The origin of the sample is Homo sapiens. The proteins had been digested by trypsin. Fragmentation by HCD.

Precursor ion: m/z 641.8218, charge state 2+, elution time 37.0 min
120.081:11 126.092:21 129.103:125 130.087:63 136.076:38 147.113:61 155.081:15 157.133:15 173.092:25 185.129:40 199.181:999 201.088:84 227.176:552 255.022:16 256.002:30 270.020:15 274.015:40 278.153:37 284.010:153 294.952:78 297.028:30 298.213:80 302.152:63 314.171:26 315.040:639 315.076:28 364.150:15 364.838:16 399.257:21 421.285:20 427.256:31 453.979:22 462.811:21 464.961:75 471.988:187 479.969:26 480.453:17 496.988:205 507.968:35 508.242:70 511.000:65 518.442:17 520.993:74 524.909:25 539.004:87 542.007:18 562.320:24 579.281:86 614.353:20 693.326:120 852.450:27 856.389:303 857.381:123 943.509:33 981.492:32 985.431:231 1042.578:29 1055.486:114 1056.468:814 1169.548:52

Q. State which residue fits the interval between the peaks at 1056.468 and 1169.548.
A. Gap of 113.080 observed, consistent with residue mass 113.084 for leucine or isoleucine (L/I).

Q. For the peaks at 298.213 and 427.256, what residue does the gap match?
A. A difference of 129.043 is observed; it matches glutamate (E), residue mass 129.043.

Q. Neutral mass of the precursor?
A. 1281.629 Da. Working: subtract the proton mass 1.00728 from the m/z, then multiply by 2.

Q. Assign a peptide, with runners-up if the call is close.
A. LLAEYNATQ(deam)MK - confident, 99%

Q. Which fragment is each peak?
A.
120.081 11 unassigned
126.092 21 unassigned
129.103 125 y1-H2O
130.087 63 y1-NH3
136.076 38 immonium Y
147.113 61 y1
155.081 15 int AT-H2O
157.133 15 int LA-CO
173.092 25 int AT
185.129 40 int LA
199.181 999 a2
201.088 84 int AE
227.176 552 b2
255.022 16 unassigned
256.002 30 unassigned
270.020 15 unassigned
274.015 40 unassigned
278.153 37 y2
284.010 153 unassigned
294.952 78 unassigned
297.028 30 unassigned
298.213 80 b3
302.152 63 unassigned
314.171 26 int LAE
315.040 639 unassigned
315.076 28 unassigned
364.150 15 int AEY
364.838 16 unassigned
399.257 21 unassigned
421.285 20 unassigned
427.256 31 b4
453.979 22 unassigned
462.811 21 unassigned
464.961 75 unassigned
471.988 187 unassigned
479.969 26 unassigned
480.453 17 unassigned
496.988 205 unassigned
507.968 35 unassigned
508.242 70 y4
511.000 65 unassigned
518.442 17 unassigned
520.993 74 unassigned
524.909 25 unassigned
539.004 87 unassigned
542.007 18 unassigned
562.320 24 unassigned
579.281 86 y5
614.353 20 unassigned
693.326 120 y6
852.450 27 unassigned
856.389 303 y7
857.381 123 unassigned
943.509 33 unassigned
981.492 32 unassigned
985.431 231 y8
1042.578 29 unassigned
1055.486 114 unassigned
1056.468 814 y9
1169.548 52 y10